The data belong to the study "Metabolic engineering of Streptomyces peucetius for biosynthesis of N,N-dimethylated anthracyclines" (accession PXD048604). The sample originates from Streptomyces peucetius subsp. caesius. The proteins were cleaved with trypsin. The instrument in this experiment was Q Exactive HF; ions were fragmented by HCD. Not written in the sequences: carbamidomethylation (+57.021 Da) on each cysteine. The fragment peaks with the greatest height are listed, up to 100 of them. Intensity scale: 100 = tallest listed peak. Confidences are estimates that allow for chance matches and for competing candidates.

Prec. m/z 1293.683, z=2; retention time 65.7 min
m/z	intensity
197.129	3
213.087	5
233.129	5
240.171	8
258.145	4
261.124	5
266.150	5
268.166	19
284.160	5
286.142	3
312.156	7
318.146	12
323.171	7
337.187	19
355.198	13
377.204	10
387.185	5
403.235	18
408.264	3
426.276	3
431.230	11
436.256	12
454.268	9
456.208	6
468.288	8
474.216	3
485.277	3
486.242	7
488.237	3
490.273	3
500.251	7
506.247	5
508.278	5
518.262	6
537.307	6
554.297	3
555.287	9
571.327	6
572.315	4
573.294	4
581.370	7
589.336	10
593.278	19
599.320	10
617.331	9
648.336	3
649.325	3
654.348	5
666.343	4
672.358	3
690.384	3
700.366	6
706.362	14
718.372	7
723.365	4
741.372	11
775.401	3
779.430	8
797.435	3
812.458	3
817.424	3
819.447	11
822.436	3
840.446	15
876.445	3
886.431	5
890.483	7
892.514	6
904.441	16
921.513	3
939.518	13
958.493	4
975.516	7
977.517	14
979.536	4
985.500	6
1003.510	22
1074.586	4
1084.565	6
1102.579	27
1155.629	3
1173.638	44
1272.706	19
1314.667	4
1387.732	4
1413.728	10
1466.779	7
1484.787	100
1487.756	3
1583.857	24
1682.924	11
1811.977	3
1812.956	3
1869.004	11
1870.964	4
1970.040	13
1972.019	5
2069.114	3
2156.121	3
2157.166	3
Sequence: YPGLSVTGEVVPDVPVSALLSETEK (very high, 99%)
PTMs: none | Chemical formula: C116H188N26O40 | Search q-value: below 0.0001 | Precursor neutral mass: 2585.351 Da | Order not fixed by the main ion series: Y1-P2, P15-V16, T23-K25
Ion assignments: VP internal = 197.129 | PD internal = 213.087 | a2 = 233.129 | y2-H2O = 258.145 | b2 = 261.124 | PVS-H2O internal = 266.150 | PGL internal = 268.166 | PVS internal = 284.160 | GEV internal = 286.142 | VPD internal = 312.156 | b3 = 318.146 | PGLS internal = 355.198 | y3 = 377.204 | VTGE internal = 387.185 | a4 = 403.235 | b4 = 431.230 | PGLSV internal = 454.268 | y4-H2O = 488.237 | b5-H2O = 500.251 | y4 = 506.247 | PDVPV internal = 508.278 | b5 = 518.262 | PVSALL internal = 581.370 | a6 = 589.336 | y5 = 593.278 | b6-H2O = 599.320 | b6 = 617.331 | a7 = 690.384 | b7-H2O = 700.366 | y6 = 706.362 | b7 = 718.372 | b8 = 775.401 | y7 = 819.447 | a9 = 876.445 | b9-H2O = 886.431 | y8 = 890.483 | b9 = 904.441 | a10 = 975.516 | y9 = 977.517 | b10-H2O = 985.500 | b10 = 1003.510 | a11 = 1074.586 | b11-H2O = 1084.565 | b11 = 1102.579 | y11-H2O = 1155.629 | y11 = 1173.638 | y12 = 1272.706 | b13 = 1314.667 | y13 = 1387.732 | b14 = 1413.728 | y14-H2O = 1466.779 | y14 = 1484.787 | y15 = 1583.857 | y16 = 1682.924 | y17 = 1811.977 | y18 = 1869.004 | y19 = 1970.040 | y20 = 2069.114 | y21 = 2156.121